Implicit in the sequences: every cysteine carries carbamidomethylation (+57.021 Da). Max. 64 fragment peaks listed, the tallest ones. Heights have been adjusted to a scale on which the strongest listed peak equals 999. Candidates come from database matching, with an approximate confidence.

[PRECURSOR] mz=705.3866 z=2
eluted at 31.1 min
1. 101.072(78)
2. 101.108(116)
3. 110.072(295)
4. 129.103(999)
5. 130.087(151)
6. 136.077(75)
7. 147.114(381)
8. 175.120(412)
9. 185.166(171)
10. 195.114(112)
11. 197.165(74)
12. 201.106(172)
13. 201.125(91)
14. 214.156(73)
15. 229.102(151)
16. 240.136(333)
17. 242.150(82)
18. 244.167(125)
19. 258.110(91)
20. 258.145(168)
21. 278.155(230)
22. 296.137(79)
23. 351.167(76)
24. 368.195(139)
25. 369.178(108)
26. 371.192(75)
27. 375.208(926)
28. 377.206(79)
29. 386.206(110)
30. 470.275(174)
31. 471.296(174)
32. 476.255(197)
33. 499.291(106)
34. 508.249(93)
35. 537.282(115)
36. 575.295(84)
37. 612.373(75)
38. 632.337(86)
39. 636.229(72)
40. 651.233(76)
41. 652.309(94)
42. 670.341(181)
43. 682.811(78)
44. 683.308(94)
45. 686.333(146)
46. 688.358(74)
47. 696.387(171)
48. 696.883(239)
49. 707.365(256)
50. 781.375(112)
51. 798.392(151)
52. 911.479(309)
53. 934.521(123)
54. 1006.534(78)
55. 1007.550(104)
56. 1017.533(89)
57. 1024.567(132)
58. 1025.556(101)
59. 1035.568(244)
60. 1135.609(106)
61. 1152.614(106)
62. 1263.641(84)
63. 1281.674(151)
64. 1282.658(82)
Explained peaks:
y1	147.114
y2	278.155
y3	375.208
y4	476.255
y6	670.341
y7	798.392
y8	911.479
y9	1024.567
y10	1152.614
y11	1281.674
b2	258.145
b3	386.206
b4	499.291
b5	612.373
b8	934.521
b9	1035.568
b11	1263.641
b11++	632.337
y1-H2O	129.103
y1-NH3	130.087
y7-NH3	781.375
y9-H2O	1006.534
y9-NH3	1007.550
y10-NH3	1135.609
b2-H2O	240.136
b3-H2O	368.195
b3-NH3	369.178
b9-H2O	1017.533
a1	101.108
a4	471.296
precursor-H2O++	696.387
precursor-NH3++	696.883
internal PM-CO	201.106
internal QI-CO	214.156
internal PM	229.102
internal QI	242.150
internal EQ	258.110
internal GHT	296.137
internal EQI	371.192
imm Q	101.072
imm H	110.072
Best match: KEQIIQGHTPMK [confident]
Elemental formula: C61H104N18O18S
Error: +6.4 ppm
Explained intensity: 74%
Bonds covered: 10 of 11
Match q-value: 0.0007
Species: Candida albicans
Peptide ends: one end was not made by the enzyme
Order not fixed by the main ion series: G7-H8

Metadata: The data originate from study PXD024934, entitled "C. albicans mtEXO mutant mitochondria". The sample under study is from Candida albicans. Experimental condition: material: isolated mitochondria; extract: FASP trypsin digest. Protease: trypsin. Precursors were fragmented using HCD; instrument: LTQ Orbitrap Elite.